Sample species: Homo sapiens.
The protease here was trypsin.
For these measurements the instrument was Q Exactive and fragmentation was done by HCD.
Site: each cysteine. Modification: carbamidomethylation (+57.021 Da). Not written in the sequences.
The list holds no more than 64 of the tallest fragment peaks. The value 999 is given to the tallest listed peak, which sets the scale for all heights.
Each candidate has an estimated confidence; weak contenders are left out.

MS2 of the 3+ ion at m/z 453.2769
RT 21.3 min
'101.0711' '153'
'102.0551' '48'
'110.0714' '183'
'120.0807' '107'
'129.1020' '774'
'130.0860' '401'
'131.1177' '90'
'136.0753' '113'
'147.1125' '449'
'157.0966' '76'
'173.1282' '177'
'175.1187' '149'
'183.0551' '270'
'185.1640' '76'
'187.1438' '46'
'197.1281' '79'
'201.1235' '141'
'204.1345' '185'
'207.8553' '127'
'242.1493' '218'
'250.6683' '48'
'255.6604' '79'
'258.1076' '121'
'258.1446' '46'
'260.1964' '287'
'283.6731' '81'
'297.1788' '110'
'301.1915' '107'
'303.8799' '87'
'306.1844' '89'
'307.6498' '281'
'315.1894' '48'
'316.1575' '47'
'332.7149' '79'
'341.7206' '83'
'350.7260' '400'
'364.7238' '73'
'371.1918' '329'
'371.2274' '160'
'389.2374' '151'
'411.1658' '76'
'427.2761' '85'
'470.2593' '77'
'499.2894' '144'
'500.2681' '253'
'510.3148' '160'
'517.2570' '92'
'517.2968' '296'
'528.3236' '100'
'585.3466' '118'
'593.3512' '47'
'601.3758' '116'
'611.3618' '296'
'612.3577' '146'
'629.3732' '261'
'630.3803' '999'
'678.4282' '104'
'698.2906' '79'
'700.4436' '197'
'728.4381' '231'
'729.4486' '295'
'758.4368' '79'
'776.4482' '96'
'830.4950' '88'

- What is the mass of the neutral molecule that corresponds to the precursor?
  1356.809 Da, found by subtracting 1.00728 from the m/z and multiplying the difference by 3.

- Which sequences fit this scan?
  KRAATTVLQELK
Confidence: almost certain, 99%
Not ruled out: none close

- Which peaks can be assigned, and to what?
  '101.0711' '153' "Imm-Q"
'102.0551' '48' "Imm-E"
'110.0714' '183' "unknown"
'120.0807' '107' "unknown"
'129.1020' '774' "y1-H2O"
'130.0860' '401' "y1-NH3"
'131.1177' '90' "unknown"
'136.0753' '113' "unknown"
'147.1125' '449' "y1"
'157.0966' '76' "unknown"
'173.1282' '177' "TV-CO internal"
'175.1187' '149' "unknown"
'183.0551' '270' "unknown"
'185.1640' '76' "unknown"
'187.1438' '46' "unknown"
'197.1281' '79' "unknown"
'201.1235' '141' "TV internal"
'204.1345' '185' "unknown"
'207.8553' '127' "unknown"
'242.1493' '218' "LQ internal"
'250.6683' '48' "unknown"
'255.6604' '79' "b5-H2O++"
'258.1076' '121' "QE internal"
'258.1446' '46' "unknown"
'260.1964' '287' "y2"
'283.6731' '81' "unknown"
'297.1788' '110' "unknown"
'301.1915' '107' "unknown"
'303.8799' '87' "unknown"
'306.1844' '89' "b6-H2O++"
'307.6498' '281' "unknown"
'315.1894' '48' "b6++"
'316.1575' '47' "unknown"
'332.7149' '79' "unknown"
'341.7206' '83' "unknown"
'350.7260' '400' "unknown"
'364.7238' '73' "b7++"
'371.1918' '329' "LQE internal"
'371.2274' '160' "y3-H2O"
'389.2374' '151' "y3"
'411.1658' '76' "unknown"
'427.2761' '85' "b4"
'470.2593' '77' "VLQE internal"
'499.2894' '144' "y4-H2O"
'500.2681' '253' "y4-NH3"
'510.3148' '160' "b5-H2O"
'517.2570' '92' "unknown"
'517.2968' '296' "y4"
'528.3236' '100' "b5"
'585.3466' '118' "unknown"
'593.3512' '47' "unknown"
'601.3758' '116' "a6"
'611.3618' '296' "b6-H2O"
'612.3577' '146' "unknown"
'629.3732' '261' "b6"
'630.3803' '999' "y5"
'678.4282' '104' "unknown"
'698.2906' '79' "unknown"
'700.4436' '197' "a7"
'728.4381' '231' "b7"
'729.4486' '295' "y6"
'758.4368' '79' "unknown"
'776.4482' '96' "unknown"
'830.4950' '88' "y7"

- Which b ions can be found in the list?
  b4, b5, b6 and b7.